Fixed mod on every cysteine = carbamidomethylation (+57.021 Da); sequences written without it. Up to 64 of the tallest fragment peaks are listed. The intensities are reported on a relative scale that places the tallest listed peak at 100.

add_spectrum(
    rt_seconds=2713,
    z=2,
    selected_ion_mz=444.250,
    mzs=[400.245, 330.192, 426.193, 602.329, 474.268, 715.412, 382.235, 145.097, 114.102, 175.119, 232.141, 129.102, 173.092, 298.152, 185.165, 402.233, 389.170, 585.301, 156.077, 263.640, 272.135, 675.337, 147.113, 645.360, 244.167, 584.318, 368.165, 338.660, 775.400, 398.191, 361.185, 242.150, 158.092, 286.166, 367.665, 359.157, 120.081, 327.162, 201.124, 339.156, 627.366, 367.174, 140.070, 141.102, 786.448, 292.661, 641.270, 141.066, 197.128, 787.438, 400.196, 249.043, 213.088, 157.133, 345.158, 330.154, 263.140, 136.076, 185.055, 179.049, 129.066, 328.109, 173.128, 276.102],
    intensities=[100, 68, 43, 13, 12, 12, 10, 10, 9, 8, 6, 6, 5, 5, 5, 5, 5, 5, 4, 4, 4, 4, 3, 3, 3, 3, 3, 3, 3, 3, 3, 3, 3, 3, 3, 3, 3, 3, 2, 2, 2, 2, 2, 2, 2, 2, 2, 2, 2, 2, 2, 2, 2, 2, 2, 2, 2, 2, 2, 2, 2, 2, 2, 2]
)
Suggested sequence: TALQLEGR
Est. probability: 99%
Chemical formula: C37H66N12O13; Calculated monoisotopic mass: 886.4872 Da; Intensity explained: 19%; Protein: Probable conserved transmembrane protein (Rv2772c, I6YA75); Observed mass: 886.485 Da
Assignments:
mz,ion
145.097,a2
158.092,y1-NH3
173.092,b2
175.119,y1
232.141,y2
292.661,y5-H2O²⁺
361.185,y3
474.268,y4
584.318,y5-H2O
585.301,y5-NH3
602.329,y5
715.412,y6
786.448,y7

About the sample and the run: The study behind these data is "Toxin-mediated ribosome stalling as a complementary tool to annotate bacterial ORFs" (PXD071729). The biological material was derived from Mycobacterium tuberculosis H37Rv. Digestion: trypsin. Instrument for these spectra: Orbitrap Eclipse.